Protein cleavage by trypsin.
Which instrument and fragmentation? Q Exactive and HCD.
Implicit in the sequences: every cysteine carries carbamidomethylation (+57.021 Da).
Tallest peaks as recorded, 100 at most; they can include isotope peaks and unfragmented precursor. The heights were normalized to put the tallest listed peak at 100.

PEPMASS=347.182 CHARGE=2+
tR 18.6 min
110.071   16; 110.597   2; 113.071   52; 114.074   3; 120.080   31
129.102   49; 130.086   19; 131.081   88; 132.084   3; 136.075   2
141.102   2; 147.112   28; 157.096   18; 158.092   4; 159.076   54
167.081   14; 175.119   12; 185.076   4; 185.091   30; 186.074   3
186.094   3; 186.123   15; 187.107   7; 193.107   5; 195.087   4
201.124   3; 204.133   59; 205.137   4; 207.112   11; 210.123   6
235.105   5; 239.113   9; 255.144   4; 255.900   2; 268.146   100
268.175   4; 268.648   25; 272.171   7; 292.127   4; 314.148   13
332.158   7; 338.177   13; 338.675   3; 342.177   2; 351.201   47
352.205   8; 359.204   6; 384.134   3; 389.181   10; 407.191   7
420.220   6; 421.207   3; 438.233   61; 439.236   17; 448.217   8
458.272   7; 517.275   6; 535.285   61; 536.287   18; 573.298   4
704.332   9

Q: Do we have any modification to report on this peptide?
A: No, none to report.

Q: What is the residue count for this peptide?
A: Number of residues: 7.

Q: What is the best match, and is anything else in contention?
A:
- GTPSFGK [98%]

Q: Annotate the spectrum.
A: 147.112 y1 | 204.133 y2 | 351.201 y3 | 438.233 y4 | 535.285 y5 | 268.146 y5 2+ | 159.076 b2 | 129.102 y1-H2O | 130.086 y1-NH3 | 186.123 y2-H2O | 187.107 y2-NH3 | 420.220 y4-H2O | 421.207 y4-NH3 | 517.275 y5-H2O | 131.081 a2 | 338.177 parent-H2O 2+ | 157.096 int PS-CO | 167.081 int PS-H2O | 185.091 int PS | 207.112 int SF-CO | 235.105 int SF | 292.127 int SFG | 314.148 int PSF-H2O | 332.158 int PSF | 389.181 int PSFG | 120.080 immonium F | 132.084 a2 isotope | 186.094 int PS isotope | 205.137 y2 isotope | 268.648 y5 2+ isotope | 338.675 parent-H2O 2+ isotope | 352.205 y3 isotope | 439.236 y4 isotope | 536.287 y5 isotope

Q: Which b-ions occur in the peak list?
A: b2.

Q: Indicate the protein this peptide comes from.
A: Ribosomal protein L37 (DASC09_050260, A0AAV5QT46, Saccharomycopsis crataegensis), residues 4 to 10.